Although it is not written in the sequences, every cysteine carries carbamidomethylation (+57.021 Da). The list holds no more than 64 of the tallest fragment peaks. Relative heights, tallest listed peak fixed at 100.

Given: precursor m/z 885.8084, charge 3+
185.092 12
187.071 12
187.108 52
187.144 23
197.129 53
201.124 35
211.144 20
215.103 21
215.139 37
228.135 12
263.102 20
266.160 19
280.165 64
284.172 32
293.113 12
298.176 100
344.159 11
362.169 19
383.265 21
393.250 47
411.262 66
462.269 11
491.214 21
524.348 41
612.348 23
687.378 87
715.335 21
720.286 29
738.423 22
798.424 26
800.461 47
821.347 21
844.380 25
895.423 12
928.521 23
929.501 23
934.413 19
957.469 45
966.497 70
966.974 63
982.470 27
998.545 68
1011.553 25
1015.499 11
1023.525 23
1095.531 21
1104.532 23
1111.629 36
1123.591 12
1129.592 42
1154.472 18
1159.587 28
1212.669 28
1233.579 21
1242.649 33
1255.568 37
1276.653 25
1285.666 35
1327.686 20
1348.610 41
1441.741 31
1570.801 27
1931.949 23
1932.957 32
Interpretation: SLPVTIIPTYENDTLISWNTLHK 0.99
Chemical formula: C122H191N29O37
Precursor mass error: +2.9 ppm
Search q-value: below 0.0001
Precursor neutral mass: 2654.403 Da
Order taken from the database: S1-L2, V4-I7, P8-Y10, I16-S17, N19-L21, H22-K23
Assigned peaks:
185.092 12 ?
187.071 12 ?
187.108 52 ?
187.144 23 ?
197.129 53 ?
201.124 35 b2
211.144 20 ?
215.103 21 ?
215.139 37 ?
228.135 12 ?
263.102 20 ?
266.160 19 y2-H2O
280.165 64 b3-H2O
284.172 32 y2
293.113 12 ?
298.176 100 b3
344.159 11 PTY-H2O internal
362.169 19 PTY internal
383.265 21 ?
393.250 47 ?
411.262 66 LPVT internal
462.269 11 ?
491.214 21 PTYE internal
524.348 41 PVTII internal
612.348 23 y5
687.378 87 ?
715.335 21 ?
720.286 29 PTYEND internal
738.423 22 ?
798.424 26 y6
800.461 47 ?
821.347 21 ?
844.380 25 ?
895.423 12 ?
928.521 23 ?
929.501 23 ?
934.413 19 ?
957.469 45 y16-H2O^2
966.497 70 ?
966.974 63 ?
982.470 27 ?
998.545 68 y8
1011.553 25 ?
1015.499 11 ?
1023.525 23 ?
1095.531 21 ?
1104.532 23 ?
1111.629 36 y9
1123.591 12 ?
1129.592 42 ?
1154.472 18 ?
1159.587 28 ?
1212.669 28 y10
1233.579 21 ?
1242.649 33 ?
1255.568 37 ?
1276.653 25 ?
1285.666 35 ?
1327.686 20 y11
1348.610 41 ?
1441.741 31 y12
1570.801 27 y13
1931.949 23 y16
1932.957 32 y16 M+1

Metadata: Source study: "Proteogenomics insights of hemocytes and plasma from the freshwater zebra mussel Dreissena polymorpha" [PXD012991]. The sample comes from Dreissena polymorpha. Digestion enzyme: trypsin. Data were collected on Q Exactive.